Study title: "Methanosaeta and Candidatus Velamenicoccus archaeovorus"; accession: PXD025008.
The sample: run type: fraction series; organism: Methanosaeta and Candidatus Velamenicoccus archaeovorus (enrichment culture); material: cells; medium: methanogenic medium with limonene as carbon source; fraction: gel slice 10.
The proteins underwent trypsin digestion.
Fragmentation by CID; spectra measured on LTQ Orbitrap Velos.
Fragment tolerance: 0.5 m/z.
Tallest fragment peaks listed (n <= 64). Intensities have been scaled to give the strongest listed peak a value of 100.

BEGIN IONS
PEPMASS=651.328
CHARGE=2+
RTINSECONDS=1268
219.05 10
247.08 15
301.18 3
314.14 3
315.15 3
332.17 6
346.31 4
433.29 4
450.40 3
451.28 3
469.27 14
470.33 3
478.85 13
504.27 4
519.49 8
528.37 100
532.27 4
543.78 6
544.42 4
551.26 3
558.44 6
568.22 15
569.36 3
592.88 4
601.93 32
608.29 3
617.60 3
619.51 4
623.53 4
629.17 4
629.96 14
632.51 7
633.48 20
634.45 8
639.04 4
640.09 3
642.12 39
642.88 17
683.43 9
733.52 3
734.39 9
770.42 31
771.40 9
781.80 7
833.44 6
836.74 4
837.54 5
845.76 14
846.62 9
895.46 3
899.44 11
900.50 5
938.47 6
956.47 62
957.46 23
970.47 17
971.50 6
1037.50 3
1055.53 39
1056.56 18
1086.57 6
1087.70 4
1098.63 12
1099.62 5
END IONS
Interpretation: VFVGESDVHQGK (prob. 0.99)
Modified residues: none
Calculated mass: 1300.6412 Da
Matched intensity: 76%
Bond coverage: 10 of 11
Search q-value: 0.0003
Order not shown by the fragments: G11-K12
Fragment annotation: y3 (332.17), y4 (469.27), y5 (568.22), y6 (683.43), y7 (770.42), y8 (899.44), y8²⁺ (450.40), y9 (956.47), y9²⁺ (478.85), y10 (1055.53), y10²⁺ (528.37), y11²⁺ (601.93), b2 (247.08), b3 (346.31), b5 (532.27), b7 (734.39), b8 (833.44), b9 (970.47), b10 (1098.63), y3-H2O (314.14), y3-NH3 (315.15), y5-NH3 (551.26), y9-H2O (938.47), y10-H2O (1037.50), y10-H2O²⁺ (519.49), a2 (219.05), a5 (504.27), precursor-H2O²⁺ (642.12), y4 M+1 (470.33), y5 M+1 (569.36), y7 M+1 (771.40), y8 M+1 (900.50), y9 M+1 (957.46), b9 M+1 (971.50), y10 M+1 (1056.56), b10 M+1 (1099.62)